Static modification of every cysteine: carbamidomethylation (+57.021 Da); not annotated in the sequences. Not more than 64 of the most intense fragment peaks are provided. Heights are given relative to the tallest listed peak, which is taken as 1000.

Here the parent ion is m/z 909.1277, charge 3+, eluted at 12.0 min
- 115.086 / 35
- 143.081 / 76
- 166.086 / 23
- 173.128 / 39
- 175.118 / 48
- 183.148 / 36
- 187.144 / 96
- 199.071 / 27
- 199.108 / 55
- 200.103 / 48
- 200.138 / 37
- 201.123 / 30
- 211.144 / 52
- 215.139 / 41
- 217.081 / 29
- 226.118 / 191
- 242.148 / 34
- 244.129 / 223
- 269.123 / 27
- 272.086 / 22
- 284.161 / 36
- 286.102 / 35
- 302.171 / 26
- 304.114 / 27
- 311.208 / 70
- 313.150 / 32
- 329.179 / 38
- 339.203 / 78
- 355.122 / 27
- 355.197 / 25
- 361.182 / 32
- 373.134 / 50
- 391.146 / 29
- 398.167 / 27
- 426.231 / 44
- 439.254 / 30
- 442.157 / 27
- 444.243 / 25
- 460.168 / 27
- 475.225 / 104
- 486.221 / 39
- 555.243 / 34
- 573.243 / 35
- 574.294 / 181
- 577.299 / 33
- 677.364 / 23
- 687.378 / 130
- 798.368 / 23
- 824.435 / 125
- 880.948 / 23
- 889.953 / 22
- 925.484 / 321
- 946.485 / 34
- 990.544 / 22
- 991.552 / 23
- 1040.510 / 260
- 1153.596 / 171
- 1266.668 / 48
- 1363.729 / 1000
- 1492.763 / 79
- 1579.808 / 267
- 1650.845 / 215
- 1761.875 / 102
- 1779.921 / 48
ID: AATLSSDTSIQASEPLLDTHIVNGER - 99%
Formula: C114H189N33O44
Theoretical neutral mass: 2724.3566 Da
Error: +1.7 ppm
Share of listed intensity explained: 86%
Bond coverage: 18 of 25
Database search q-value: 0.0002
Neutral mass: 2724.361 Da
Fragment annotation:
1363.729  y12
925.484  y8
1579.808  y14
1040.510  y9
244.129  b3
1650.845  y15
226.118  b3-H2O
574.294  y5
1153.596  y10
687.378  y6
824.435  y7
475.225  y4
1761.875  y16-NH3
187.144  TL-CO internal
1492.763  y13
339.203  b4-H2O
143.081  b2
211.144  PL internal
1266.668  y11
200.103  QA internal
175.118  y1
426.231  b5-H2O
215.139  TL internal
173.128  LS-CO internal
329.179  SIQ internal
183.148  PL-CO internal
284.161  TLS-H2O internal
286.102  SDT-H2O internal
115.086  a2
242.148  IQ internal
577.299  y10^2+
361.182  y3
439.254  PLLD internal
201.123  LS internal
391.146  SSDT internal
217.081  DT internal
199.071  DT-H2O internal
304.114  SDT internal
302.171  TLS internal
444.243  b5
880.948  y16-H2O^2+
677.364  PLLDTH internal
889.953  y16^2+

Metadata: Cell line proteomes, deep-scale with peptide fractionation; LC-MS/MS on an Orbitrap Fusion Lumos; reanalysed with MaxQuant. The sample was digested using trypsin. Acquisition was done on Orbitrap Fusion Lumos.